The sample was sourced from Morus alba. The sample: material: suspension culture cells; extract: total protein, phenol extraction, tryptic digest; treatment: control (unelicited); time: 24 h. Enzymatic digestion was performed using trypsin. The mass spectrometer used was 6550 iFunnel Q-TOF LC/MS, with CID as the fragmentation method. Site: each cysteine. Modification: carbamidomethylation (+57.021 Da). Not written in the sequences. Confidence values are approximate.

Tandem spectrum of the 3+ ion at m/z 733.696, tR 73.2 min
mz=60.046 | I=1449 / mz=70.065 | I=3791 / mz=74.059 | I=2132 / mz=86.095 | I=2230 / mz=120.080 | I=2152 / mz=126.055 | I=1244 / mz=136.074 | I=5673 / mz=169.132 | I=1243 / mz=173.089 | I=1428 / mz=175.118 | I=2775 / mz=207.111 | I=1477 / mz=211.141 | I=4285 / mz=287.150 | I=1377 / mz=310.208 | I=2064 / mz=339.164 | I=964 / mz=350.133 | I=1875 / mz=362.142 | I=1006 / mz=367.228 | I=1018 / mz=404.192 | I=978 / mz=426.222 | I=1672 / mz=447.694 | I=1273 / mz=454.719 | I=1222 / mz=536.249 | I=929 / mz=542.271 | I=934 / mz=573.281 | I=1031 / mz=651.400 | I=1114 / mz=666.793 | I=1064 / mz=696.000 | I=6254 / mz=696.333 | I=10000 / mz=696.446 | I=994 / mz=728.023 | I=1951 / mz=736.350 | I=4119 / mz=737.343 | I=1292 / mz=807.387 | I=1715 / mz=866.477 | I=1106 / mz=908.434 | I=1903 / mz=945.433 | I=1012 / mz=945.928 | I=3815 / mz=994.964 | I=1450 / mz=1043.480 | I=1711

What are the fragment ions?
immonium P 70.07, immonium T 74.06, immonium L/I 86.10, immonium F 120.08, immonium Y 136.07, y1 175.12, b2 211.14, y4^2 287.15, b3 310.21, int SFD 350.13, b4 367.23, y6^2 404.19, y3 426.22, y7^2 454.72, y8^2 536.25, y4 573.28, p-NH3^3 728.02, y5 736.35, y6 807.39, b9 866.48, y7 908.43, y16^2 945.43, y17^2 994.96, y18^2 1043.48

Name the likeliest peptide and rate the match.
IPVGGNLQSFDYTAYFHNR (confidence 0.99)